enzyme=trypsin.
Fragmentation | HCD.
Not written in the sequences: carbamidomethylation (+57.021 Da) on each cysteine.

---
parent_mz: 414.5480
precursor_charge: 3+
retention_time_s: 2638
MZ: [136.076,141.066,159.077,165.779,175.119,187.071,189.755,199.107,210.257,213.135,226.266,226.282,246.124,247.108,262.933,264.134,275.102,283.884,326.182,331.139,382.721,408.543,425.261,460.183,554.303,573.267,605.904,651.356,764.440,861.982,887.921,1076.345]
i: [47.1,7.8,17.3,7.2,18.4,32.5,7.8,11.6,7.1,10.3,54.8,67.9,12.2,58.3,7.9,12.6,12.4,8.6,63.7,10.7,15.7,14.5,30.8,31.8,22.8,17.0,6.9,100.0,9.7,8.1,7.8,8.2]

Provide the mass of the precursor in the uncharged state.
Evaluating 3 × (m/z − 1.00728) gives 1240.622 Da.

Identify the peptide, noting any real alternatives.
QYGELPEHIR, probability 99%

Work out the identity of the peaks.
imm. Y 136.076 | internal-GE-CO 159.077 | y1 175.119 | internal-GE 187.071 | y3^2+ 213.135 | a2 264.134 | b2-NH3 275.102 | y5^2+ 326.182 | b3-H2O 331.139 | y6^2+ 382.721 | p-H2O^3+ 408.543 | y3 425.261 | b4-H2O 460.183 | y4 554.303 | b5-H2O 573.267 | y5 651.356 | y6 764.440

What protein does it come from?
Uncharacterized protein (CHLRE_02g103550v5, A8I4H4, Chlamydomonas reinhardtii), residues 105 to 114.

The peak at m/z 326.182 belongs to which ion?
The peak at m/z 326.182 is the ion y5^2+, which here means the last 5 residues (PEHIR), charge 2+.

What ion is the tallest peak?
The peak at m/z 651.356 is assigned to y5, which represents the last 5 residues (PEHIR), charge 1+.